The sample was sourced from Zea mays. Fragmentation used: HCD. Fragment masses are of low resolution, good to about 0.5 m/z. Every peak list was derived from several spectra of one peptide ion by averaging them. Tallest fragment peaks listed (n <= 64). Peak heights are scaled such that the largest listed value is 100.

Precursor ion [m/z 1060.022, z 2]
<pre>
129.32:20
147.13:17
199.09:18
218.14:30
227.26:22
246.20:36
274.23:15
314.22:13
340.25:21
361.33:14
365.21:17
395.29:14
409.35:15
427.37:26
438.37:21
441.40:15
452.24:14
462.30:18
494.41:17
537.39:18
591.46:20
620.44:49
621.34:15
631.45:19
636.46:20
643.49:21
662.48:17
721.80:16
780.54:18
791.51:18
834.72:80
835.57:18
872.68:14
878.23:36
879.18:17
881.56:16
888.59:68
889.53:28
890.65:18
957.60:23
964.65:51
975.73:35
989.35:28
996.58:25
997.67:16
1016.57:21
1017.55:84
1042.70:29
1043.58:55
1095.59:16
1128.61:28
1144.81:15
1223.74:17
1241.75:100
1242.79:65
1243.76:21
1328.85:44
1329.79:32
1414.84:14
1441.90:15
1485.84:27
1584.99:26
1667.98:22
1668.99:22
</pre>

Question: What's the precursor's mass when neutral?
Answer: From (m/z − 1.00728) × 2 we get 2118.029 Da.

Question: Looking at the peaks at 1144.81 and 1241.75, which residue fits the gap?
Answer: gap=96.94; residue=proline (P); residue mass=97.05

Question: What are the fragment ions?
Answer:
1241.75	y12+
834.72	y16++
888.59	y8+
1242.79	y12+ iso1
1328.85	y13+
246.20	y2+
878.23	y17++ or b8+
975.73	b9+
1329.79	y13+ iso1
218.14	b2+
889.53	y8+ iso1
957.60	b9-H2O+
1667.98	y16+
1668.99	y16+ iso1
1016.57	y9+
129.32	y1-H2O+
462.30	y4+
791.51	y7+ or b7+
147.13	y1+
365.21	b3+
662.48	y6+
1223.74	y12-H2O+
721.80	y14++
1144.81	y11+
1441.90	y14+
452.24	b4+
361.33	y3+

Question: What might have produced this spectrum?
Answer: GC(+57.02)FSPELSPGAKPESLTDVK (99%)

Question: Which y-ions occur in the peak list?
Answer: y1, y2, y3, y4, y6, y8, y9, y11, y12, y13, y14 and y16.

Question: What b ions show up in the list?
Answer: b2, b3, b4 and b9.

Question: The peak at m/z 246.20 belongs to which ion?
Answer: That's y2+ at m/z 246.20, in other words the last 2 residues (VK), charge 1+.

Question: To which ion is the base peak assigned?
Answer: Assignment for m/z 1241.75: y12+, i.e. the last 12 residues (PGAKPESLTDVK), charge 1+.